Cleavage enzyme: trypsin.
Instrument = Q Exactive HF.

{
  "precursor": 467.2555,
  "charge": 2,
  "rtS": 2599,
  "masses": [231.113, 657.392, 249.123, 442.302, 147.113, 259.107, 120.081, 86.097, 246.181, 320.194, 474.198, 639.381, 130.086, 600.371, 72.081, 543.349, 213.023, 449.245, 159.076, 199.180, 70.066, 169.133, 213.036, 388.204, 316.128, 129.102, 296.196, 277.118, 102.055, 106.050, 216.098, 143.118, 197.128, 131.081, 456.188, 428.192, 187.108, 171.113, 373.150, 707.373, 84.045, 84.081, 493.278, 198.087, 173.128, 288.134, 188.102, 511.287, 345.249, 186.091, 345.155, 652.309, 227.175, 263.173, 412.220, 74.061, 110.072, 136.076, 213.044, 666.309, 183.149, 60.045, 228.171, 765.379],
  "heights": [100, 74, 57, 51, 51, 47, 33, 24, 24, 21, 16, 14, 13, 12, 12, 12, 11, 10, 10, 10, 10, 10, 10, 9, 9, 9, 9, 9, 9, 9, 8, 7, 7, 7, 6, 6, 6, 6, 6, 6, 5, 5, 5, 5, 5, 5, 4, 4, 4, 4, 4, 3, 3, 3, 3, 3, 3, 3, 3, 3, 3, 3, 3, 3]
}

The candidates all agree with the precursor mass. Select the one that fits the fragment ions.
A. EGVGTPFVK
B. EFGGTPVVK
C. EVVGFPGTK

B, EFGGTPVVK. Matches (b and y ions) = 2 for A, 8 for B and 1 for C.

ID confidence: 99%
Interpreted peaks:
147.113  y(1)
246.181  y(2)
345.249  y(3)
442.302  y(4)
543.349  y(5)
600.371  y(6)
657.392  y(7)
277.118  b(2)
129.102  y(1)-H2O
130.086  y(1)-NH3
228.171  y(2)-H2O
263.173  y(5)-H2O++
639.381  y(7)-H2O
320.194  y(7)-H2O++
259.107  b(2)-H2O
316.128  b(3)-H2O
373.150  b(4)-H2O
474.198  b(5)-H2O
102.055  a(1)
249.123  a(2)
131.081  internal-GT-CO
159.076  internal-GT
169.133  internal-PV-CO
197.128  internal-PV
198.087  internal-GGT-H2O
216.098  internal-GGT
296.196  internal-PVV
70.066  P immonium
72.081  V immonium
74.061  T immonium
84.045  E-H2O immonium
84.081  K-NH3 immonium
120.081  F immonium